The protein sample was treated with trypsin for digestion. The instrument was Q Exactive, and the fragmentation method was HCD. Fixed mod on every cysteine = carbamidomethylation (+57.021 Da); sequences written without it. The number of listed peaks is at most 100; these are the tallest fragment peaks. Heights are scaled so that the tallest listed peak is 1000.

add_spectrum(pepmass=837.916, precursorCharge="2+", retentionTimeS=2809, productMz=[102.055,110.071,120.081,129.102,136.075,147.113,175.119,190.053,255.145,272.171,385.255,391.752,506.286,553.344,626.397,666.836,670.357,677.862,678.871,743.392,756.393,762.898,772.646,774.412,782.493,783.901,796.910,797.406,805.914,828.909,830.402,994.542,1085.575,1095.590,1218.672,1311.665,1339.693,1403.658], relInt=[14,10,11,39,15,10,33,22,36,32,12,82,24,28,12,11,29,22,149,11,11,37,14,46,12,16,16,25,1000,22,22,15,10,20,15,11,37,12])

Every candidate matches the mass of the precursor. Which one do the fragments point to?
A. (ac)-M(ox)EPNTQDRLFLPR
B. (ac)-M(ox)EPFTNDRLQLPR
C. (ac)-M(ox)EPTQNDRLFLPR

(B)
Compare the matched b and y ions: 7 for A, 11 for B and 7 for C.

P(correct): 99%
Marked peaks: immonium E = 102.055, immonium F = 120.081, y1+ = 175.119, b1+ = 190.053, y2-NH3+ = 255.145, y2+ = 272.171, y3+ = 385.255, y6++ = 391.752, y8++ = 506.286, y5+ = 626.397, y11-NH3++ = 670.357, y11++ = 678.871, y12++ = 743.392, y6+ = 782.493, precursor-CH4SO++ = 805.914, precursor-H2O++ = 828.909, y8-NH3+ = 994.542, y9-NH3+ = 1095.590, b11+ = 1403.658